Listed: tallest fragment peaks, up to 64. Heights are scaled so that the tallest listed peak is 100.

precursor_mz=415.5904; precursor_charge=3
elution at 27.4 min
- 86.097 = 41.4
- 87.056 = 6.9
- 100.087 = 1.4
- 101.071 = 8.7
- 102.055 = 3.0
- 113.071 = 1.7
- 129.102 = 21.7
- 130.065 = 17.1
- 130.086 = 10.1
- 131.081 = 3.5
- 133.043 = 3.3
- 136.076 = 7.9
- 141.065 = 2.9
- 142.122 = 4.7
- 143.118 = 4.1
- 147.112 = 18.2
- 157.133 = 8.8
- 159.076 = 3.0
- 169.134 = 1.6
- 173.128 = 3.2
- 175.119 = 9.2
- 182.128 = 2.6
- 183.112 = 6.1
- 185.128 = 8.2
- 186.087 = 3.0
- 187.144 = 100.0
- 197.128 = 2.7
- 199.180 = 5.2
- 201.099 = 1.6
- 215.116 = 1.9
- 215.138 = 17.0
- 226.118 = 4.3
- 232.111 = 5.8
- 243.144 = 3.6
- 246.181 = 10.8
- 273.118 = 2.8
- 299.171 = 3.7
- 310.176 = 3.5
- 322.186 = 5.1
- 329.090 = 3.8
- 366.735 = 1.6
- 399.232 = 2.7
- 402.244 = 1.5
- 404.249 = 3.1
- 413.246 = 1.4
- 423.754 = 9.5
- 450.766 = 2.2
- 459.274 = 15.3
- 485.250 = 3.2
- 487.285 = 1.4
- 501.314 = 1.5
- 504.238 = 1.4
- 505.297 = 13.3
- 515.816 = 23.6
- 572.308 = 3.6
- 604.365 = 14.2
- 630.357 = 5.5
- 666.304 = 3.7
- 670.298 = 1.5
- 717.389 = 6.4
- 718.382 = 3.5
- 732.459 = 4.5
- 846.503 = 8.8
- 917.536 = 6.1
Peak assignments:
147.112  y1 +K
246.181  y2 +V
404.249  y4 +GT
505.297  y5 +T
604.365  y6 +V
732.459  y7 +K
366.735  y7++
846.503  y8 +N
423.754  y8++
917.536  y9 +A
459.274  y9++
515.816  y10++ +I
215.138  b2 +TI
129.102  y1-H2O
130.086  y1-NH3
487.285  y5-H2O
197.128  b2-H2O
187.144  a2
131.081  int TG-CO
141.065  int TG-H2O
157.133  int IA-CO
159.076  int TG
185.128  int IA
186.087  int AN
243.144  int NK
299.171  int IAN
86.097  immonium L/I
87.056  immonium N
Candidate: TIIANKVTGTVK
Estimated confidence: 99%
PTMs: none | Monoisotopic mass: 1243.7500 Da | Share of listed intensity explained: 71% | Cleavages seen: 9 of 11 | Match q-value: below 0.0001 | Neutral mass: 1243.749 Da

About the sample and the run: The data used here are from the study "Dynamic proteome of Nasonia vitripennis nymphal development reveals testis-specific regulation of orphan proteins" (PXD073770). This one is from Nasonia vitripennis. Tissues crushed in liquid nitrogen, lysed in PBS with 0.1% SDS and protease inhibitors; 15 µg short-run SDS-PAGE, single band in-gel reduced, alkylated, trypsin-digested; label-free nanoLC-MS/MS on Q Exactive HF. Protein digestion was performed with trypsin. Data acquired on Q Exactive HF.